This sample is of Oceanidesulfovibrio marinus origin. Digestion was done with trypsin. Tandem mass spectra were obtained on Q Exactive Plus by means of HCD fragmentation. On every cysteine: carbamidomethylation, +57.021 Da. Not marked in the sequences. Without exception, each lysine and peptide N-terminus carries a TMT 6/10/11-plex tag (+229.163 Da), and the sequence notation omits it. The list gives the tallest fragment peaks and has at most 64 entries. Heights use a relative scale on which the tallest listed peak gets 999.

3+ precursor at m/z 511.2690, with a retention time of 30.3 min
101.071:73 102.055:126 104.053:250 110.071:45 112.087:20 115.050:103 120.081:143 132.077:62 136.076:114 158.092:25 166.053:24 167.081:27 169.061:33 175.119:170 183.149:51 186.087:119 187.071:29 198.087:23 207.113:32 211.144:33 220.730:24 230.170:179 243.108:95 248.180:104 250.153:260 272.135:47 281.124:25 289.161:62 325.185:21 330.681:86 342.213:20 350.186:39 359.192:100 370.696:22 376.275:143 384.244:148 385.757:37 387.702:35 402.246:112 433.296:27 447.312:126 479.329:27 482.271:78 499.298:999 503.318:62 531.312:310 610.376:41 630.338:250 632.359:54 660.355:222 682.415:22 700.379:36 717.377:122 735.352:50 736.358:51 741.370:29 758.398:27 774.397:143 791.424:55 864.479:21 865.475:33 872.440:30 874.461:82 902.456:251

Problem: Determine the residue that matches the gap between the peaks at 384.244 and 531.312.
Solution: Taking the difference yields 147.068, in agreement with phenylalanine (F), residue mass 147.068.

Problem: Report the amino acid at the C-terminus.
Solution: That is arginine (R).

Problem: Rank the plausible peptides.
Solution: PGFEGGQMPLNR
Conf.: secure

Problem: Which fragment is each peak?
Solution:
y4: 499.30
b3: 531.31
y4 2+: 250.15
b7: 902.46
y5: 630.34
imm. M: 104.05
b4: 660.36
tag ion: 230.17
y1: 175.12
b2: 384.24
b6: 774.40
imm. F: 120.08
imm. E: 102.06
b5: 717.38
internal GQ: 186.09
y3: 402.25
internal GG: 115.05
internal GGQ: 243.11
a7: 874.46
y4-NH3: 482.27
imm. Q: 101.07
a3: 503.32
y2: 289.16
a4: 632.36
internal PL-CO: 183.15
y2-NH3: 272.14
internal EG-H2O: 169.06
internal PL: 211.14
y8: 872.44
y6-NH3: 741.37
internal EG: 187.07
y6: 758.40
y1-NH3: 158.09
internal PLN: 325.19
imm. R-NH3: 112.09